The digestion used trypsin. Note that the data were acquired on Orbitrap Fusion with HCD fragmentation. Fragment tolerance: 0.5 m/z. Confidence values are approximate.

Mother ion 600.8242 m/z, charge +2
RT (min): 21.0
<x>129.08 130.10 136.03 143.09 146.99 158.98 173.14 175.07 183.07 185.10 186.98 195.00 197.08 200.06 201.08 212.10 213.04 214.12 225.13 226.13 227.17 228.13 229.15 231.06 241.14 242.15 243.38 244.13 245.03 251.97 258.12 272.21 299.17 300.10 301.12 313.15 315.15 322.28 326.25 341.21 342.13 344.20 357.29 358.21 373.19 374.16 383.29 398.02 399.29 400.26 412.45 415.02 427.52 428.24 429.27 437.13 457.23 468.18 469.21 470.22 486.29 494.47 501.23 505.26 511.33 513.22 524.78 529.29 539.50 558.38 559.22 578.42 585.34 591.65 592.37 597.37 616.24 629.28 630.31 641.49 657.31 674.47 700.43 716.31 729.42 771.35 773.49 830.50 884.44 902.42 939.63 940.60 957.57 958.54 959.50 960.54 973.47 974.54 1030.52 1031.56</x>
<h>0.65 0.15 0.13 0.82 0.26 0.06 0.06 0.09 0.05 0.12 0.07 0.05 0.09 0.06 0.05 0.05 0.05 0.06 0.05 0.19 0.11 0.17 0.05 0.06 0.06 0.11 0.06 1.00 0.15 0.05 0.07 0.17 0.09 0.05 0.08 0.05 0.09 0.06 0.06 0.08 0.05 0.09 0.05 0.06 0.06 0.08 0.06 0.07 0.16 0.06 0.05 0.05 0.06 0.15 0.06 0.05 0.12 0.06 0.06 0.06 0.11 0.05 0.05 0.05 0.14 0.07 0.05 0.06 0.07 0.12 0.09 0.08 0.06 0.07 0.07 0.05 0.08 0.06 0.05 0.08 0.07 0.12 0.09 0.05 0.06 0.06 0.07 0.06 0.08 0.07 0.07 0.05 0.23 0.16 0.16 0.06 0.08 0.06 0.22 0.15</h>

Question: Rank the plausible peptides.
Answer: DKGGKWTSPPK [almost certain]

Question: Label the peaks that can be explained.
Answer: 244.13 [y2+ or b2+]; 129.08 [y1-H2O+]; 146.99 [y1+]; 957.57 [y9+ or b9+]; 226.13 [b2-H2O+ or y2-H2O+]; 428.24 [y4+]; 511.33 [y5-H2O+]; 486.29 [b5+]; 301.12 [b3+]; 341.21 [y3+]; 773.49 [b7+]; 529.29 [y5+]; 468.18 [b5-H2O+]; 358.21 [b4+]; 429.27 [y4+ iso1]

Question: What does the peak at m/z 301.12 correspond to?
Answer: You are looking at b3+ at m/z 301.12, which corresponds to the first 3 residues (DKG), charge 1+.

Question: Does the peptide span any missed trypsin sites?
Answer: The number of missed sites is 2: after K2 and K5.

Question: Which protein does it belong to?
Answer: Uncharacterized protein (A0A4X1VUT1), residues 281 to 291; number of other genes with the same peptide: 3.